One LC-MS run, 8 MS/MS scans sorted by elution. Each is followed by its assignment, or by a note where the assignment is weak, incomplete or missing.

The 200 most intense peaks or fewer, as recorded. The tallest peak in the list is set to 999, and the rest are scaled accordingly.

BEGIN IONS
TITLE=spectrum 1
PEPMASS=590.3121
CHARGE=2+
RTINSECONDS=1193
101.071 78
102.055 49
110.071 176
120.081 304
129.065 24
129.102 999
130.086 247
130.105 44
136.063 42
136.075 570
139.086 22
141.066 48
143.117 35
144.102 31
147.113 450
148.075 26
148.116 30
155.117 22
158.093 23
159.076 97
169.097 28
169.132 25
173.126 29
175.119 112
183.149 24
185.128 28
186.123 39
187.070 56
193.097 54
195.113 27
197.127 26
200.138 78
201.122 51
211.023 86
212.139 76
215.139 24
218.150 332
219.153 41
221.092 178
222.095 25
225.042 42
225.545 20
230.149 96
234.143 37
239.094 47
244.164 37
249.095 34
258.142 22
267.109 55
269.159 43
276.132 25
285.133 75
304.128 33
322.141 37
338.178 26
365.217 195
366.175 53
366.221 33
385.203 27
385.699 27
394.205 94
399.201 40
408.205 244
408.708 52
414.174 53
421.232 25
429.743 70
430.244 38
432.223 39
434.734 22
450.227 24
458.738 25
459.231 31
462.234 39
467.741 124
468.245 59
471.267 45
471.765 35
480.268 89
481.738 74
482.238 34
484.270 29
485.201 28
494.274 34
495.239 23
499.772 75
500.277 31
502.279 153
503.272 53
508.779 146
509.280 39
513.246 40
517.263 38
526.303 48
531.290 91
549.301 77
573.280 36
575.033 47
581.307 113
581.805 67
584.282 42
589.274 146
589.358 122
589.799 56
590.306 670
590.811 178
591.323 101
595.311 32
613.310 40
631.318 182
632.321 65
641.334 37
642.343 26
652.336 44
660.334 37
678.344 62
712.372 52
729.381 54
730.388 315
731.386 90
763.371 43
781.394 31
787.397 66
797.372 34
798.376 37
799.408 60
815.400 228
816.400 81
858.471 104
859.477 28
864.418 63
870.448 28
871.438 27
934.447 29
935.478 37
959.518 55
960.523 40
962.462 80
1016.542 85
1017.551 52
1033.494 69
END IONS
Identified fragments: 147.113 [y1], 218.150 [y2], 365.217 [y3], 502.279 [y4], 631.318 [y5], 730.388 [y6], 858.471 [y7], 429.743 [y7 2+], 959.518 [y8], 480.268 [y8 2+], 1016.542 [y9], 508.779 [y9 2+], 221.092 [b2], 322.141 [b3], 450.227 [b4], 549.301 [b5], 678.344 [b6], 815.400 [b7], 408.205 [b7 2+], 962.462 [b8], 481.738 [b8 2+], 1033.494 [b9], 517.263 [b9 2+], 129.102 [y1-H2O], 130.086 [y1-NH3], 200.138 [y2-H2O], 201.122 [y2-NH3], 613.310 [y5-H2O], 712.372 [y6-H2O], 421.232 [y7-NH3 2+], 471.267 [y8-H2O 2+], 499.772 [y9-H2O 2+], 304.128 [b3-H2O], 432.223 [b4-H2O], 531.290 [b5-H2O], 660.334 [b6-H2O], 798.376 [b7-NH3], 399.201 [b7-H2O 2+], 193.097 [a2], 581.307 [precursor-H2O 2+], 590.306 [precursor 2+], 141.066 [int GT-H2O], 159.076 [int GT], 212.139 [int TK-H2O], 230.149 [int TK], 249.095 [int EH-H2O], 267.109 [int EH], 285.133 [int HF], 366.175 [int VEH], 414.174 [int EHF], 494.274 [int KVEH], 513.246 [int VEHF], 102.055 [imm E], 110.071 [imm H], 120.081 [imm F], 136.075 [imm Y], 130.105 [y1-H2O 13C], 148.116 [y1 13C], 219.153 [y2 13C], 222.095 [b2 13C], 366.221 [y3 13C], 408.708 [b7 2+ 13C], 430.244 [y7 2+ 13C], 471.765 [y8-H2O 2+ 13C], 482.238 [b8 2+ 13C], 500.277 [y9-H2O 2+ 13C], 509.280 [y9 2+ 13C], 581.805 [precursor-H2O 2+ 13C], 590.811 [precursor 2+ 13C], 632.321 [y5 13C], 731.386 [y6 13C], 816.400 [b7 13C], 859.477 [y7 13C], 960.523 [y8 13C], 1017.551 [y9 13C]
Leading candidate: YGTKVEHFAK, probability 99%

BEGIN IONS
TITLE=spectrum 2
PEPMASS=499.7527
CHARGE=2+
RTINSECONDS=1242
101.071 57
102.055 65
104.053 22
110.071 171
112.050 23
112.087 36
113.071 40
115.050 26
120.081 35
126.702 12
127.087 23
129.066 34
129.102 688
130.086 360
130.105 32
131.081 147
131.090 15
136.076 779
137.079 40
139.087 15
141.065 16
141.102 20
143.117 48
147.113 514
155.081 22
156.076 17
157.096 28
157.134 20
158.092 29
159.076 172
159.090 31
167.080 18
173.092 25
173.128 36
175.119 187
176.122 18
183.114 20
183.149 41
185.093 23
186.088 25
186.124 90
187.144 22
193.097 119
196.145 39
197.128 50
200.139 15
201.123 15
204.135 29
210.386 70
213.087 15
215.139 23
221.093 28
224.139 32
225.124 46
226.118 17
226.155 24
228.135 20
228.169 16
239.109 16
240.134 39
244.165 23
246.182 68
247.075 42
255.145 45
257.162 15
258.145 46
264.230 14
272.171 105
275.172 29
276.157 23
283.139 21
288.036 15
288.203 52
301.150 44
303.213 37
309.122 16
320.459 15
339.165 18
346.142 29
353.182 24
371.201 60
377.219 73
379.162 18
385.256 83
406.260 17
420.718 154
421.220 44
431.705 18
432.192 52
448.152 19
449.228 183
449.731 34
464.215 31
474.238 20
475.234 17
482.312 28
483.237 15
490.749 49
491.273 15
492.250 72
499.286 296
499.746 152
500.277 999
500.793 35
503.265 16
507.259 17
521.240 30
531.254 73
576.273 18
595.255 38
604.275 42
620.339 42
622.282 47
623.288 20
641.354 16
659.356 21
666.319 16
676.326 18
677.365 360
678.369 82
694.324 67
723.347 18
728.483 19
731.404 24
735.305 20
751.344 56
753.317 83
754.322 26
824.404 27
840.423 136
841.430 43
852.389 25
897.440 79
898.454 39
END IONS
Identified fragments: 147.113 [y1], 246.182 [y2], 377.219 [y3], 492.250 [y4], 620.339 [y5], 677.365 [y6], 840.423 [y7], 420.718 [y7 2+], 897.440 [y8], 449.228 [y8 2+], 159.076 [b2], 379.162 [b4], 507.259 [b5], 622.282 [b6], 753.317 [b7], 852.389 [b8], 129.102 [y1-H2O], 130.086 [y1-NH3], 228.169 [y2-H2O], 474.238 [y4-H2O], 659.356 [y6-H2O], 141.065 [b2-H2O], 604.275 [b6-H2O], 735.305 [b7-H2O], 131.081 [a2], 490.749 [precursor-H2O 2+], 186.124 [int GK], 193.097 [int GY-CO], 221.093 [int GY], 247.075 [int DM], 301.150 [int GKD], 346.142 [int DMV], 432.192 [int GKDM], 464.215 [int YGKD], 104.053 [imm M], 136.076 [imm Y], 130.105 [y1-H2O 13C], 131.090 [y1-NH3 13C], 137.079 [imm Y 13C], 421.220 [y7 2+ 13C], 449.731 [y8 2+ 13C], 623.288 [b6 13C], 678.369 [y6 13C], 754.322 [b7 13C], 841.430 [y7 13C]
Leading candidate: TGYGKDMVK, probability 99%

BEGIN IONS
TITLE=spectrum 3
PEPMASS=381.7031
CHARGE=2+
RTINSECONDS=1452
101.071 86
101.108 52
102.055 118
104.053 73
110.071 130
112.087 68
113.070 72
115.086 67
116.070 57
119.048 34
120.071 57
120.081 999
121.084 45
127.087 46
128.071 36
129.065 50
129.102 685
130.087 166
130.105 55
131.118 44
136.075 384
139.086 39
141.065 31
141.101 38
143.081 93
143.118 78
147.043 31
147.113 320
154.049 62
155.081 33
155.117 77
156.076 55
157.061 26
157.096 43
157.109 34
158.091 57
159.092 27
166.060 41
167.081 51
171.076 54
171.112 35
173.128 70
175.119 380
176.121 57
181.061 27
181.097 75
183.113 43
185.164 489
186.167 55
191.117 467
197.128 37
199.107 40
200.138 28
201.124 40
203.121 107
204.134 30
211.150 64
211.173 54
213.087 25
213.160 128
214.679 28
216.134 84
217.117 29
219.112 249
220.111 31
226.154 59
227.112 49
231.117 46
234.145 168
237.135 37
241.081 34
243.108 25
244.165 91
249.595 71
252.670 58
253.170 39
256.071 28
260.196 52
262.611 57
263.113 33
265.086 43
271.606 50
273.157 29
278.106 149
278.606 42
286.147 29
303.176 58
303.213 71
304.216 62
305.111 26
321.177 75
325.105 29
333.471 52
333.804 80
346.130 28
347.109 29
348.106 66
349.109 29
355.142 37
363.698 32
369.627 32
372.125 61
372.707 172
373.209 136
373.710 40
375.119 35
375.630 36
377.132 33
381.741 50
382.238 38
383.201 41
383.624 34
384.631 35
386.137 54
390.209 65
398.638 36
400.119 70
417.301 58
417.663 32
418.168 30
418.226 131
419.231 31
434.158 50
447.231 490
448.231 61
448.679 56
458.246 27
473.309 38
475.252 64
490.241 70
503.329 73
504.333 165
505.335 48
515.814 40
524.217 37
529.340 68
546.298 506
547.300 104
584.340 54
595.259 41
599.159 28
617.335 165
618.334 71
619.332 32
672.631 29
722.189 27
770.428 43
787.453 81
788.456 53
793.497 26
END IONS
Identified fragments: 147.113 [y1], 234.145 [y2], 321.177 [y3], 418.226 [y4], 216.134 [b2], 129.102 [y1-H2O], 130.087 [y1-NH3], 217.117 [y2-NH3], 199.107 [b2-NH3], 101.108 [a1], 102.055 [imm E], 130.105 [y1-H2O 13C], 419.231 [y4 13C]
Leading candidate: KSEPSSK, probability 70% or SKESSPK, probability 20%
Another sequence also explains some of the peaks.

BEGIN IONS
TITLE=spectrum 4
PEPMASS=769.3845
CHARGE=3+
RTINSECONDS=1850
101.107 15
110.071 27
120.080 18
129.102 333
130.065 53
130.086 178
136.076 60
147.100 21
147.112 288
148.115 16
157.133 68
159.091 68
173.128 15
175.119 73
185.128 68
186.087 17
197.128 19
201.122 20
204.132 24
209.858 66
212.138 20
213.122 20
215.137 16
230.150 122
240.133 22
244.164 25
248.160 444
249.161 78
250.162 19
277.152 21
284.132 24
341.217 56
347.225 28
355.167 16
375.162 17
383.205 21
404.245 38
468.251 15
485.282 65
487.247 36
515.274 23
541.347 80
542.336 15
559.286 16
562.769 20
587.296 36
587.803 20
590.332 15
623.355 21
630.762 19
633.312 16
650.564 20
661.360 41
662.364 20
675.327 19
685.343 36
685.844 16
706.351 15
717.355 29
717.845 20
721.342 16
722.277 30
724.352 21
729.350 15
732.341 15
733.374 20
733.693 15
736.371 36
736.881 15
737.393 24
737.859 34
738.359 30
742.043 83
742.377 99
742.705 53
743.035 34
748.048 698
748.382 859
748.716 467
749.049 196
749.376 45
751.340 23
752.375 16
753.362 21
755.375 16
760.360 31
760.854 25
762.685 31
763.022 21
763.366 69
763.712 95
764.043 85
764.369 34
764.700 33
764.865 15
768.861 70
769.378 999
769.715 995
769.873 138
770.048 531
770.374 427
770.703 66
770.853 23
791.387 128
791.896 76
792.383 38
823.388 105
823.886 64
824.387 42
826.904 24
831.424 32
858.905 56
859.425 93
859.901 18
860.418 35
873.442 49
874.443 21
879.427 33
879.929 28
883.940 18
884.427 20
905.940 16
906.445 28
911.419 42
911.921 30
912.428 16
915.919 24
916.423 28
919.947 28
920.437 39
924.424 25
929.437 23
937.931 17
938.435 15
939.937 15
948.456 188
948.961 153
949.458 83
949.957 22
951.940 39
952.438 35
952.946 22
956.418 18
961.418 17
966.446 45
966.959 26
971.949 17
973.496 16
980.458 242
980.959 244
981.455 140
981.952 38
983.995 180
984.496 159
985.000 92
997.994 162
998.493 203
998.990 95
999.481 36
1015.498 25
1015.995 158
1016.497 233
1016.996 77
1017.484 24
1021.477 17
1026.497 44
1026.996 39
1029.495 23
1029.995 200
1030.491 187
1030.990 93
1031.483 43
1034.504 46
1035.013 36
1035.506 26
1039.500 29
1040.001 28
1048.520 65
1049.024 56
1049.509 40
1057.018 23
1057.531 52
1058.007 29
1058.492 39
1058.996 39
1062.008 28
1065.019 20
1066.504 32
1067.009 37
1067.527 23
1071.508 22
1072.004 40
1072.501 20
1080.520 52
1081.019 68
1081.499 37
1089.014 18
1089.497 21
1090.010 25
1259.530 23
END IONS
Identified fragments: 147.112 [y1], 248.160 [y2], 347.225 [y3], 404.245 [y4], 590.332 [y5], 661.360 [y6], 873.442 [y8], 515.274 [y9 2+], 724.352 [y13 2+], 911.419 [y16 2+], 185.128 [b2], 485.282 [b5], 859.425 [b8], 717.355 [b13 2+], 823.388 [b15 2+], 858.905 [b16 2+], 951.940 [b17 2+], 980.458 [b18 2+], 1029.995 [b19 2+], 1080.520 [b20 2+], 129.102 [y1-H2O], 130.086 [y1-NH3], 230.150 [y2-H2O], 879.427 [y16-CH4SO 2+], 468.251 [b5-NH3], 1026.497 [b10-NH3], 971.949 [b18-NH3 2+], 1021.477 [b19-NH3 2+], 1071.508 [b20-H2O 2+], 1072.004 [b20-NH3 2+], 157.133 [a2], 244.164 [a3], 748.048 [precursor-CH4SO 3+], 763.366 [precursor-H2O 3+], 763.712 [precursor-NH3 3+], 769.378 [precursor 3+], 375.162 [int PYN], 101.107 [imm K], 136.076 [imm Y], 159.091 [imm W], 148.115 [y1 13C], 249.161 [y2 13C], 250.162 [y2 13C2], 662.364 [y6 13C], 748.382 [precursor-CH4SO 3+ 13C], 748.716 [precursor-CH4SO 3+ 13C2], 749.049 [precursor-CH4SO 3+ 13C3], 764.043 [precursor-NH3 3+ 13C], 769.715 [precursor 3+ 13C], 770.048 [precursor 3+ 13C2], 823.886 [b15 2+ 13C], 824.387 [b15 2+ 13C2], 874.443 [y8 13C], 879.929 [y16-CH4SO 2+ 13C], 911.921 [y16 2+ 13C], 912.428 [y16 2+ 13C2], 952.438 [b17 2+ 13C], 952.946 [b17 2+ 13C2], 980.959 [b18 2+ 13C], 981.455 [b18 2+ 13C2], 981.952 [b18 2+ 13C3], 1030.491 [b19 2+ 13C], 1030.990 [b19 2+ 13C2], 1031.483 [b19 2+ 13C3], 1072.501 [b20-NH3 2+ 13C], 1081.019 [b20 2+ 13C]
Leading candidate: IASGRPYNPSM[Oxidation]SRPDAWGVTK, probability 99%

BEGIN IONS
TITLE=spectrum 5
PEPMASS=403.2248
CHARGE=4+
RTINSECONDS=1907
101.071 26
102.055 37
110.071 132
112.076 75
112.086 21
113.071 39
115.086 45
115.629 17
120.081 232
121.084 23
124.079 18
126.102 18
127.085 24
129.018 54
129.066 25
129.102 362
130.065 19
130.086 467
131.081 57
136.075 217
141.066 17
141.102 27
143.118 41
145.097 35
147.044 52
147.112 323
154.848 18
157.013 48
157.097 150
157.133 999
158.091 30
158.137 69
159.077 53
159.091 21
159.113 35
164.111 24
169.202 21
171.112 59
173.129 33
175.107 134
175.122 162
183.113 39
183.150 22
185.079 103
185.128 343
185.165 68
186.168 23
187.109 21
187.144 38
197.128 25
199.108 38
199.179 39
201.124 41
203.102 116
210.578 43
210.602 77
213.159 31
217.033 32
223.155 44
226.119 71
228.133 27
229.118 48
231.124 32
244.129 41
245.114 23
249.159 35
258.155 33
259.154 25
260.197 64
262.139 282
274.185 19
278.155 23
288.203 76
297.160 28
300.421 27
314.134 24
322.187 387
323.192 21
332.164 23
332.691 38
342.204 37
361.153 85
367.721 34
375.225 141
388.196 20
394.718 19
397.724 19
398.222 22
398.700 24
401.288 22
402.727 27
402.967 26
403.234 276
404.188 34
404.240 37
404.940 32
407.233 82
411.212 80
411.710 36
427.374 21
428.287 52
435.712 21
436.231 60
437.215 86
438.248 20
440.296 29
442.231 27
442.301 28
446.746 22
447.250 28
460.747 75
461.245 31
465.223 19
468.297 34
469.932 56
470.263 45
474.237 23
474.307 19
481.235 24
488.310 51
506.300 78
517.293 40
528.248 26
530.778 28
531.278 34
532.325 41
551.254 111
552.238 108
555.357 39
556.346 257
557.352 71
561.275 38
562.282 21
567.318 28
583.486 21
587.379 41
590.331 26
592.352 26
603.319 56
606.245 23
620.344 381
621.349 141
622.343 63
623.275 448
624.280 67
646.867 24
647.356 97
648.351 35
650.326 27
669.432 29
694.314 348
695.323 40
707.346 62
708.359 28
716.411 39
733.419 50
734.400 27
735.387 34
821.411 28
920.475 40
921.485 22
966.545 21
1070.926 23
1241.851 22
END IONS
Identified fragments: 147.112 [y1], 262.139 [y2], 375.225 [y3], 488.310 [y4], 587.379 [y5], 716.411 [y6], 966.545 [y8], 469.932 [y12 3+], 203.102 [b2], 129.102 [y1-H2O], 130.086 [y1-NH3], 244.129 [y2-H2O], 245.114 [y2-NH3], 646.867 [y11-H2O 2+], 647.356 [y11-NH3 2+], 175.107 [a2], 102.055 [imm E], 110.071 [imm H], 470.263 [y12 3+ 13C]
Leading candidate: TTPTDKHIEVLIDK, probability 99%
Probably co-isolated: LAADDFR [z=2] - 185.128 [b2], 322.187 [y2], 437.215 [y3], 552.238 [y4], 623.275 [y5], 694.314 [y6]

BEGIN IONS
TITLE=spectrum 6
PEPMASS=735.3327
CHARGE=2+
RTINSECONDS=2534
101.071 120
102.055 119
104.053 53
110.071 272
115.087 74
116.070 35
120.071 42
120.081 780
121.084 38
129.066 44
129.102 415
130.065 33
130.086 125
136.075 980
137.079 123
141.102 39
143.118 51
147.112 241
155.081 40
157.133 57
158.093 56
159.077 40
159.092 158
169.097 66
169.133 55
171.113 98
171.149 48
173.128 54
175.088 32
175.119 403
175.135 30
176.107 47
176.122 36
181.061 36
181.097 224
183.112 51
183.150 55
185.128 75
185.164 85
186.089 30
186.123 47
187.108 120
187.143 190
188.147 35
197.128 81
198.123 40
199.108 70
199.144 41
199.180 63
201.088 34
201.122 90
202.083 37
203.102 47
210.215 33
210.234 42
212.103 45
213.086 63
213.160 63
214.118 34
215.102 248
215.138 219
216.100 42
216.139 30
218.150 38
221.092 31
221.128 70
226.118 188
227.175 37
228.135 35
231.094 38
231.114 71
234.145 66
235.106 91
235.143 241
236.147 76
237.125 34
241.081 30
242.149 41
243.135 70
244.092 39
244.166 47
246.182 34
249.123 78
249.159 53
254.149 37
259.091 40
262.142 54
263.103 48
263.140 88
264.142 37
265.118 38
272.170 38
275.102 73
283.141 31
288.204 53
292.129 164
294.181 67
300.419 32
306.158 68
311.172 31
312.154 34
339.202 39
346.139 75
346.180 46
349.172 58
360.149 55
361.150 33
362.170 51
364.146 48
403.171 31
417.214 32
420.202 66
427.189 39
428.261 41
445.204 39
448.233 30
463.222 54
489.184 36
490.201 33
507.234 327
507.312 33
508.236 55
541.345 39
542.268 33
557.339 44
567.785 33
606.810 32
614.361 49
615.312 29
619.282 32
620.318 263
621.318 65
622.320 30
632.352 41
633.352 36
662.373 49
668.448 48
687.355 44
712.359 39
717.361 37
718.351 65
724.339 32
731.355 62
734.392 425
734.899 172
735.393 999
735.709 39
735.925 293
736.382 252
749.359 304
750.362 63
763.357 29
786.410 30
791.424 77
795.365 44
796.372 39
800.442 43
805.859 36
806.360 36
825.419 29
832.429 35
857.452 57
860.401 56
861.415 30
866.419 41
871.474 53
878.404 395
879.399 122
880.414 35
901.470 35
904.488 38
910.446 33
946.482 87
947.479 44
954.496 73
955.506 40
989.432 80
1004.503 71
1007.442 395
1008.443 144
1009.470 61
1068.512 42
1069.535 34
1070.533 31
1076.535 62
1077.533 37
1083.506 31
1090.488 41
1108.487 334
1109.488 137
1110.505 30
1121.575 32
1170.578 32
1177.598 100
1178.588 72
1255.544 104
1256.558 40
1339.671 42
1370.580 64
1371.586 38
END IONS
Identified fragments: 175.119 [y1], 306.158 [y2], 420.202 [y3], 507.234 [y4], 620.318 [y5], 749.359 [y6], 878.404 [y7], 1007.442 [y8], 1108.487 [y9], 1255.544 [y10], 1370.580 [y11], 215.102 [b2], 362.170 [b3], 463.222 [b4], 158.093 [y1-NH3], 403.171 [y3-NH3], 490.201 [y4-NH3], 731.355 [y6-H2O], 860.401 [y7-H2O], 989.432 [y8-H2O], 1090.488 [y9-H2O], 619.282 [y10-H2O 2+], 445.204 [b4-H2O], 187.108 [a2], 489.184 [int TEEE], 102.055 [imm E], 104.053 [imm M], 120.081 [imm F], 121.084 [imm F 13C], 176.122 [y1 13C], 508.236 [y4 13C], 621.318 [y5 13C], 622.320 [y5 13C2], 750.362 [y6 13C], 1008.443 [y8 13C], 1109.488 [y9 13C], 1256.558 [y10 13C], 1371.586 [y11 13C]
Leading candidate: VDFTEEEISNMR, probability 99%

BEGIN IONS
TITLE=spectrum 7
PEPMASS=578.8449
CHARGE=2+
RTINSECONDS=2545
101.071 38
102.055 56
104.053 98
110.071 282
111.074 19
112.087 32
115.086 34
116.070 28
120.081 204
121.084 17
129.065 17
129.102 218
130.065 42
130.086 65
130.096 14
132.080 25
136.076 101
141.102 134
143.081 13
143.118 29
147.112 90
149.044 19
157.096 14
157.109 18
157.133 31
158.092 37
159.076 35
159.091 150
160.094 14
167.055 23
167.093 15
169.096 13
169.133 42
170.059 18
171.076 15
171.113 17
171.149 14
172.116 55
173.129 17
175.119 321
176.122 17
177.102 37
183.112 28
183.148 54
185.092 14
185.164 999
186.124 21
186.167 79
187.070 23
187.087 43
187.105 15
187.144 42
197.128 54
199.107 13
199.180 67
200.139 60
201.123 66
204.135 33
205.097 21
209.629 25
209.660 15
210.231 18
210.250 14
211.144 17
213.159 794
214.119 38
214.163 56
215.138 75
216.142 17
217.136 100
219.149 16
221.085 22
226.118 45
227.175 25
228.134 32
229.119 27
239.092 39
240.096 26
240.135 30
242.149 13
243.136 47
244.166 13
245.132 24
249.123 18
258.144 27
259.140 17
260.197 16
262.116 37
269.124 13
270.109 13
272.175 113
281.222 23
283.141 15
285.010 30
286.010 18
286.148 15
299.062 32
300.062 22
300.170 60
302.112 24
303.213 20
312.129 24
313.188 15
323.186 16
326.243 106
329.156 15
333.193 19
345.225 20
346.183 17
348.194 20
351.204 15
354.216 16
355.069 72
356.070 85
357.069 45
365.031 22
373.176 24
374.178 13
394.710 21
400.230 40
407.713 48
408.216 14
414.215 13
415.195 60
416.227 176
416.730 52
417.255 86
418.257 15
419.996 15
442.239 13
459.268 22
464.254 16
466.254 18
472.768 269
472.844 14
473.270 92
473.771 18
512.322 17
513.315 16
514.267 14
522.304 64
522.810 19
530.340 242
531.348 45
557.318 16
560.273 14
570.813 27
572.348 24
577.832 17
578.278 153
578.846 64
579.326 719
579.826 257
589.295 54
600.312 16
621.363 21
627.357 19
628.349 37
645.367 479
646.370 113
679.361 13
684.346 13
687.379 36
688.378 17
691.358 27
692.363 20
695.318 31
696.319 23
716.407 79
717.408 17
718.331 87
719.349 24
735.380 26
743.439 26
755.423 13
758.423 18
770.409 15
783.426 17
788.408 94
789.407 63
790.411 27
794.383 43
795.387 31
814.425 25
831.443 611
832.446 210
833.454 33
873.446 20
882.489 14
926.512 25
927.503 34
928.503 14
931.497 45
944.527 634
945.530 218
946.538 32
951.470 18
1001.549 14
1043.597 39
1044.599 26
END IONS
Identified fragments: 175.119 [y1], 303.213 [y2], 417.255 [y3], 530.340 [y4], 645.367 [y5], 323.186 [y5 2+], 831.443 [y6], 416.227 [y6 2+], 944.527 [y7], 472.768 [y7 2+], 1043.597 [y8], 522.304 [y8 2+], 213.159 [b2], 326.243 [b3], 512.322 [b4], 157.109 [y1-H2O], 158.092 [y1-NH3], 400.230 [y3-NH3], 513.315 [y4-NH3], 814.425 [y6-NH3], 407.713 [y6-NH3 2+], 926.512 [y7-H2O], 927.503 [y7-NH3], 464.254 [y7-NH3 2+], 185.164 [a2], 578.846 [precursor 2+], 200.139 [int IN-CO], 201.123 [int DI-CO], 228.134 [int IN], 229.119 [int DI], 272.175 [int LW-CO], 300.170 [int LW], 302.112 [int WD], 415.195 [int LWD], 514.267 [int VLWD], 112.087 [imm R-NH3], 159.091 [imm W], 160.094 [imm W 13C], 176.122 [y1 13C], 186.167 [a2 13C], 214.163 [b2 13C], 408.216 [y6-NH3 2+ 13C], 416.730 [y6 2+ 13C], 418.257 [y3 13C], 473.270 [y7 2+ 13C], 473.771 [y7 2+ 13C2], 522.810 [y8 2+ 13C], 531.348 [y4 13C], 646.370 [y5 13C], 832.446 [y6 13C], 833.454 [y6 13C2], 928.503 [y7-NH3 13C], 945.530 [y7 13C], 946.538 [y7 13C2], 1044.599 [y8 13C]
Leading candidate: LVLWDINKR, probability 99%

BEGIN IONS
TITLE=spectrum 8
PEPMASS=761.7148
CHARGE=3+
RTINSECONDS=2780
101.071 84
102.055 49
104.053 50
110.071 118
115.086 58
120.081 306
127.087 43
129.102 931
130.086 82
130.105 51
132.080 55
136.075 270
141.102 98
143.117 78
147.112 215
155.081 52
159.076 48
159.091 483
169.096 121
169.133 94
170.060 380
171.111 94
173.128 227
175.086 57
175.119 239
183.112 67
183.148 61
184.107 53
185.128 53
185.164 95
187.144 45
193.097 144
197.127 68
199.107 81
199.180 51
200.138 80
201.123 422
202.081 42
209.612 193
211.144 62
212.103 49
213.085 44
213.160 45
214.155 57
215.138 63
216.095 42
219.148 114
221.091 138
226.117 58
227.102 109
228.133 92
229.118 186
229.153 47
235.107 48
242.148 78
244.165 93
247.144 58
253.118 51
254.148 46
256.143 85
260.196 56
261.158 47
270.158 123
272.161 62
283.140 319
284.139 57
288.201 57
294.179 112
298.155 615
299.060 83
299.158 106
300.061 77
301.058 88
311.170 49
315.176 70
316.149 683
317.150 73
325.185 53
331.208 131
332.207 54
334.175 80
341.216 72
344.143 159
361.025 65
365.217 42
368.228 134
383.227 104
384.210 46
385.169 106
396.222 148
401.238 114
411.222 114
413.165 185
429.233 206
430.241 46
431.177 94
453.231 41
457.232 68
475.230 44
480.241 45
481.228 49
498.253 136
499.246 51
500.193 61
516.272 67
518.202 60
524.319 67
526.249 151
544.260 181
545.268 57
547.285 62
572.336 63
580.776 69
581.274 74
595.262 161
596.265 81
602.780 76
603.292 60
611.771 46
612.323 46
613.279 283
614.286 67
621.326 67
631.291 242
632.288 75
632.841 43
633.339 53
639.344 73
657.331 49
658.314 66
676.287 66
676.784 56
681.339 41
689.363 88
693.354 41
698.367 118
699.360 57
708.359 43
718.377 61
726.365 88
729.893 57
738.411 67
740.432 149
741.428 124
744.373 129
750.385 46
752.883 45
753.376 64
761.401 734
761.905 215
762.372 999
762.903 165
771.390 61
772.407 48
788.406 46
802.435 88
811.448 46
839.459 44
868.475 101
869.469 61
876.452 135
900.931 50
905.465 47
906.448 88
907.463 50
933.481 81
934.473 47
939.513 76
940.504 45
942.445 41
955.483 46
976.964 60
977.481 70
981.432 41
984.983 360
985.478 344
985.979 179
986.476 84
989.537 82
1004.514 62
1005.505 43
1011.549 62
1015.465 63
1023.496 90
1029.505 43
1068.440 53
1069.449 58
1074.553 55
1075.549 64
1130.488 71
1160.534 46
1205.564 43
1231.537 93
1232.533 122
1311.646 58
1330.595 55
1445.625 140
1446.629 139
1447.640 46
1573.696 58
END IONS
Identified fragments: 147.112 [y1], 294.179 [y2], 457.232 [y3], 658.314 [y5], 771.390 [y6], 1015.465 [y8], 1130.488 [y9], 1231.537 [y10], 1330.595 [y11], 1445.625 [y12], 1573.696 [y13], 900.931 [y15 2+], 984.983 [y17 2+], 315.176 [b2], 699.360 [b12 2+], 129.102 [y1-H2O], 130.086 [y1-NH3], 753.376 [y6-H2O], 298.155 [b2-NH3], 693.354 [b6-NH3], 283.140 [int PAN], 316.149 [int DVT], 396.222 [int PANL], 431.177 [int DVTD], 639.344 [int PANLKD], 102.055 [imm E], 120.081 [imm F], 136.075 [imm Y], 159.091 [imm W], 130.105 [y1-H2O 13C], 299.158 [b2-NH3 13C], 317.150 [int DVT 13C], 985.478 [y17 2+ 13C], 985.979 [y17 2+ 13C2], 986.476 [y17 2+ 13C3], 1232.533 [y10 13C], 1446.629 [y12 13C], 1447.640 [y12 13C2]
Leading candidate: WKPANLKDVTDEDLNSYFK, probability 90%

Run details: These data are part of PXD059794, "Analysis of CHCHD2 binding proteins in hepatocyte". Sample species: Mus musculus. enzyme=trypsin. Recorded on Q Exactive HF.